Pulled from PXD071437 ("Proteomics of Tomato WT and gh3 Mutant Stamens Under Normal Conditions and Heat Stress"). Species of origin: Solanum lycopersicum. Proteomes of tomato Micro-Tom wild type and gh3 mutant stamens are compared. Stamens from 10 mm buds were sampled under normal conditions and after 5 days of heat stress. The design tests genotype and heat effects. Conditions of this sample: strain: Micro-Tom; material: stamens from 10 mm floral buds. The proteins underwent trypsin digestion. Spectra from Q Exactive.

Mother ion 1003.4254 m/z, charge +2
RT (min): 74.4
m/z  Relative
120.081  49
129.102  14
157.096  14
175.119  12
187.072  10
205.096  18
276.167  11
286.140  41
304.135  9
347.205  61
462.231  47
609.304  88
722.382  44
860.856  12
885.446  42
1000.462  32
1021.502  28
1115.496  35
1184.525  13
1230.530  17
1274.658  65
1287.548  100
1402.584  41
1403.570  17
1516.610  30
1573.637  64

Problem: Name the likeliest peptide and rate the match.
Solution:
1) VGEFGNDGDDDYIFDATR | confident, 99%

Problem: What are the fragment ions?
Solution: {"immonium F": 120.081, "a2": 129.102, "b2": 157.096, "y1": 175.119, "int. GE": 187.072, "int. FG": 205.096, "y2": 276.167, "b3": 286.140, "y3": 347.205, "y4": 462.231, "y5": 609.304, "y6": 722.382, "y15(2+)": 860.856, "y7": 885.446, "y8": 1000.462, "y9": 1115.496, "y10": 1230.530, "y11": 1287.548, "y12": 1402.584, "y13": 1516.610, "y14": 1573.637}

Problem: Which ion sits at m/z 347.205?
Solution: At m/z 347.205 the ion is y3, which denotes the last 3 residues (ATR), charge 1+.

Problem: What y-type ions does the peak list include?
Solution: y1, y2, y3, y4, y5, y6, y7, y8, y9, y10, y11, y12, y13, y14 and y15.